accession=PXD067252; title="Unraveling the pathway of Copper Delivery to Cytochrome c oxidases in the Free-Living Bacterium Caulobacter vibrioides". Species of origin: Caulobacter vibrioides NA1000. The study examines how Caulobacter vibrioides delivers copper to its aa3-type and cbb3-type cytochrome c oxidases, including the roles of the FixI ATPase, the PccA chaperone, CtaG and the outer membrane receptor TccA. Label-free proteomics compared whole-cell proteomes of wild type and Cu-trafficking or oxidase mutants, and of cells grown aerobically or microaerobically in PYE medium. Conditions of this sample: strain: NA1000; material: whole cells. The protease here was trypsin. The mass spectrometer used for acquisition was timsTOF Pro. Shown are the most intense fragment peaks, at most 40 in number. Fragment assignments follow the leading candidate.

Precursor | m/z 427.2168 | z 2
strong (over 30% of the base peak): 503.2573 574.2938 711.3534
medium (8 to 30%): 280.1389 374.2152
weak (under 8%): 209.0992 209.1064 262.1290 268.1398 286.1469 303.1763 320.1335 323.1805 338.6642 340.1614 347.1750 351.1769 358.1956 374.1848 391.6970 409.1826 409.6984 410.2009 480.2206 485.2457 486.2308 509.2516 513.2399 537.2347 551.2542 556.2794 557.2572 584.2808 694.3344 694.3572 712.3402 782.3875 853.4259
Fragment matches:
  303.1763 y2 +QR
  374.2152 y3 +A
  503.2573 y4 +E
  574.2938 y5 +A
  711.3534 y6 +H
  782.3875 y7 +A
  391.6970 y7^2+
  280.1389 b3 +AAH
  351.1769 b4 +A
  480.2206 b5 +E
  551.2542 b6 +A
  340.1614 b7^2+ +Q
  286.1469 y2-NH3
  485.2457 y4-H2O
  486.2308 y4-NH3
  556.2794 y5-H2O
  694.3344 y6-NH3
  347.1750 y6-H2O^2+
  262.1290 b3-H2O
  323.1805 a4
  853.4259 p
  409.1826 AHAE internal
Best match: AAHAEAQR, 99%
Modified residues: none; Formula: C34H56N14O12; Monoisotopic mass: 852.4202 Da; Precursor mass error: -1.4 ppm; Matched intensity: 89%; Protein match: Ferrous iron transport protein B (CCNA_00749, A0A0H3C5G5); Location: 202-209; Organism: Caulobacter vibrioides; Observed mass: 852.419 Da